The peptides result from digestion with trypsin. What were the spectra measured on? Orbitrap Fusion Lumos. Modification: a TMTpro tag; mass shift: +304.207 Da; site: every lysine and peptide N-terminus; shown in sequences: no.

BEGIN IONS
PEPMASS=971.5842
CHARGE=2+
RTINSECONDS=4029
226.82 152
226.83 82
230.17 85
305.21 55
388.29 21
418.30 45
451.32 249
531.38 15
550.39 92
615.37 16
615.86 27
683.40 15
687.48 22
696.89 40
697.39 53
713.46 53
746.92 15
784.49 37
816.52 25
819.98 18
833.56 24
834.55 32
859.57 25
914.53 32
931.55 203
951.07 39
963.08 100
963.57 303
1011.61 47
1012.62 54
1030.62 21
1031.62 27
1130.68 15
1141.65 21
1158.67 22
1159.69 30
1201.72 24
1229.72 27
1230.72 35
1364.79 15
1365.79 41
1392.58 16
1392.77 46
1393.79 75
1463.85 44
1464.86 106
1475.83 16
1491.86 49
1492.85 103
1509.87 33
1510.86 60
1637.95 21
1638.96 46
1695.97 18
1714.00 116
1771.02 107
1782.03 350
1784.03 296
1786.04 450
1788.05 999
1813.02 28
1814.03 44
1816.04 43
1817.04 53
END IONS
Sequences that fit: {"ILREDVQAYVK": "99%"}
PTMs: only the fixed ones
Chemical formula: C76[13C]14H150N18[15N]4O24
Theoretical neutral mass: 1941.1544 Da
Error: -0.3 ppm
Explained intensity: 28%
Bonds covered: 10 of 10
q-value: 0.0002
Marked peaks: 451.32 = y(1); 550.39 = y(2); 713.46 = y(3); 784.49 = y(4); 1011.61 = y(6); 418.30 = b(1); 531.38 = b(2); 687.48 = b(3); 816.52 = b(4); 931.55 = b(5); 1030.62 = b(6); 1158.67 = b(7); 1229.72 = b(8); 615.37 = b(8)^2+; 1392.77 = b(9); 696.89 = b(9)^2+; 1491.86 = b(10); 1393.79 = y(9)-H2O; 697.39 = y(9)-H2O^2+; 914.53 = b(5)-NH3; 1012.62 = b(6)-H2O; 1141.65 = b(7)-NH3; 1130.68 = a(7); 1201.72 = a(8); 1463.85 = a(10); 963.08 = precursor-NH3^2+; 305.21 = intact tag; 1230.72 = b(8) isotope